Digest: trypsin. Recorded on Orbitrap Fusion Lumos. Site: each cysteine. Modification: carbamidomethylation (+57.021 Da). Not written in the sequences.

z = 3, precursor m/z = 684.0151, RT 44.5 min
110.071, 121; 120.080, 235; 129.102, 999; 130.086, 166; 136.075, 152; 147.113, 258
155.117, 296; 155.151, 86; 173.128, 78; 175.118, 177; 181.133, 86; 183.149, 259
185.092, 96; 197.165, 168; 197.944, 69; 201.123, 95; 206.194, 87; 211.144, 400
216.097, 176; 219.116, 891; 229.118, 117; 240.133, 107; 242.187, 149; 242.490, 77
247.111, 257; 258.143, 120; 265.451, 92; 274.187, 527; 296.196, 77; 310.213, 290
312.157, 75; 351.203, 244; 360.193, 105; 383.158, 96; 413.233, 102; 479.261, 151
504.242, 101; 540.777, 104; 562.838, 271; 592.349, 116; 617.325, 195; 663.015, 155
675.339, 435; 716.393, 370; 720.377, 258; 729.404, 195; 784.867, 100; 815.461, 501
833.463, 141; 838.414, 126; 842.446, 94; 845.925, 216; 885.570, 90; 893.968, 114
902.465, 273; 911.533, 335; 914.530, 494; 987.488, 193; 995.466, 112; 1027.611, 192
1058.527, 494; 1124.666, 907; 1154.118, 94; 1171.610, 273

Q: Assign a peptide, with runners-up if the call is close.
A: M(+15.99)VIDFEKIAEEHIQGFK
Estimated confidence: high, 99%
Other contenders: none in contention

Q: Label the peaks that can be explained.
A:
m/z 129.102: y1-H2O
m/z 219.116: a2
m/z 1058.527: y9
m/z 1171.610: y10
m/z 902.465: y15++
m/z 147.113: y1
m/z 247.111: b2
m/z 351.203: y3
m/z 120.080: Imm-F
m/z 845.925: y14++
m/z 729.404: y6
m/z 987.488: y8
m/z 130.086: y1-NH3
m/z 479.261: y4
m/z 110.071: Imm-H
m/z 592.349: y5
m/z 240.133: y4++
m/z 360.193: b3
m/z 296.196: b3-CH4SO
Probable second peptide in the scan: KLPLVVVLDDVR, charge 2, m/z 683.43; its peaks: y1 175.118, b2 242.187, y2 274.187, y4 504.242, y5 617.325, y6 716.393, y7 815.461, y8 914.530, y9 1027.611, y10 1124.666